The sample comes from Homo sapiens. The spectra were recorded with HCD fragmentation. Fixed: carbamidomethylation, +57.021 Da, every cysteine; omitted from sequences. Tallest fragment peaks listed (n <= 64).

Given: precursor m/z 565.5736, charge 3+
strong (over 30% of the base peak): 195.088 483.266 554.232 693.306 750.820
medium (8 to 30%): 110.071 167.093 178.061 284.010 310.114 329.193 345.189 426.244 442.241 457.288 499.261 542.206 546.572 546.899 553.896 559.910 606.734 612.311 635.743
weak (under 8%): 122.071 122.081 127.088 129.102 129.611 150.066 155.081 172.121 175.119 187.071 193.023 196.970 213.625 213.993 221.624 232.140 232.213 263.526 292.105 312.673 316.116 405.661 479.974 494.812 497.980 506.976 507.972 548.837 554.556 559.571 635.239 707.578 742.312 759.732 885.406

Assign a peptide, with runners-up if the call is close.
GHDGDRGDSGEEGPPGR (confidence 0.99)

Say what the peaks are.
y15^2: 750.820
b2: 195.088
y14^2: 693.306
y5: 483.266
y16^3: 546.572
b11^2: 542.206
y4: 426.244
a2: 167.093
b12^2: 606.734
y6: 612.311
b3: 310.114
immonium H: 110.071
y3: 329.193
b8^2: 405.661
y15-NH3^2: 742.312
y1: 175.119
b3-H2O: 292.105
y2: 232.140
prec-H2O^3: 559.571
y4^2: 213.625
y9: 885.406
GEE internal: 316.116
b13^2: 635.239
GP internal: 155.081
GE internal: 187.071
GP-CO internal: 127.088